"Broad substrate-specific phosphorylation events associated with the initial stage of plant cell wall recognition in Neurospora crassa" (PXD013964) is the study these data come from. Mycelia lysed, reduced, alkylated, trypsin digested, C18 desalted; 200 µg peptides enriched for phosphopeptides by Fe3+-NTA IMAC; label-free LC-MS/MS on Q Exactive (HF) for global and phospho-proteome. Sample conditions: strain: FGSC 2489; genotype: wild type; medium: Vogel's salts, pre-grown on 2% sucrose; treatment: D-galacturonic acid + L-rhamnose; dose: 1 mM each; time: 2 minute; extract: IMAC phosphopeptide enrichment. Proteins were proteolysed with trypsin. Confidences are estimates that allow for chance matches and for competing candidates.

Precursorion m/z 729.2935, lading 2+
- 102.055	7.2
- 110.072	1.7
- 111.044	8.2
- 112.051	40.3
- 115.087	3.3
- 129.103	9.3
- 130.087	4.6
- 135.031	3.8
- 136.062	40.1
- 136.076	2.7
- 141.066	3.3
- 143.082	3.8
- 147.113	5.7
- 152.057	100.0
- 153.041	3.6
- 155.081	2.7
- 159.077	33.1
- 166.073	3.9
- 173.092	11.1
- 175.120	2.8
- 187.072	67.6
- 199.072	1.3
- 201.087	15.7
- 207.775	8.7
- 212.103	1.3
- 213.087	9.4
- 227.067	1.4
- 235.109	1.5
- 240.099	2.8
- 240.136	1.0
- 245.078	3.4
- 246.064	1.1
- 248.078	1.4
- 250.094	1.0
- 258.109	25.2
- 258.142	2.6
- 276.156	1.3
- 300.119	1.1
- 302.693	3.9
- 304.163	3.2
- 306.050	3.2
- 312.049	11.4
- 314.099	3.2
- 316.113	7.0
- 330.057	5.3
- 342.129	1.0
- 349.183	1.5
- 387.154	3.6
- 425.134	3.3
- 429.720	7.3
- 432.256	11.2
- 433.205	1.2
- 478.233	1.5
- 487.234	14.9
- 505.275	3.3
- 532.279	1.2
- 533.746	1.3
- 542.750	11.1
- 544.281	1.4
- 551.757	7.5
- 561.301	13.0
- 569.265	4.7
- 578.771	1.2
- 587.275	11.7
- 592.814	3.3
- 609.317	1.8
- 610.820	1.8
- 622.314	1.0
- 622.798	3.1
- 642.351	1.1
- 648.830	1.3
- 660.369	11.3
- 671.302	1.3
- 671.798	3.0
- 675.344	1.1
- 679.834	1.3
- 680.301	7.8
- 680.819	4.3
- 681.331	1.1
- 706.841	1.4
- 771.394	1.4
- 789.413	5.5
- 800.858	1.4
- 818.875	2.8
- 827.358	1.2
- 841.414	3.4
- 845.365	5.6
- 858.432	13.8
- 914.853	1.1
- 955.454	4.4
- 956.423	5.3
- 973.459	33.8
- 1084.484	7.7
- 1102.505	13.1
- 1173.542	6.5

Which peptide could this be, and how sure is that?
  DAAEDS(+79.97)EVEREK: near certain, 99%

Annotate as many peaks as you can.
y1 = 147.113; y2 = 276.156; y3 = 432.256; y4 = 561.301; y5 = 660.369; y6 = 789.413; b2 = 187.072; b3 = 258.109; b4 = 387.154; y1-H2O = 129.103; y1-NH3 = 130.087; y7-H3PO4 = 858.432; y7-H3PO4++ = 429.720; y8-H3PO4 = 973.459; y8-H3PO4++ = 487.234; y9-H3PO4 = 1102.505; y9-H3PO4++ = 551.757; y10-H3PO4 = 1173.542; y10-H3PO4++ = 587.275; y11-H3PO4++ = 622.798; b3-H2O = 240.099; a2 = 159.077; prec-H3PO4++ = 680.301; internal-AA-CO = 115.087; internal-AA = 143.082; internal-AE-CO = 173.092; internal-AE = 201.087; internal-ED-H2O = 227.067; internal-ED = 245.078; internal-AED = 316.113; imm E = 102.055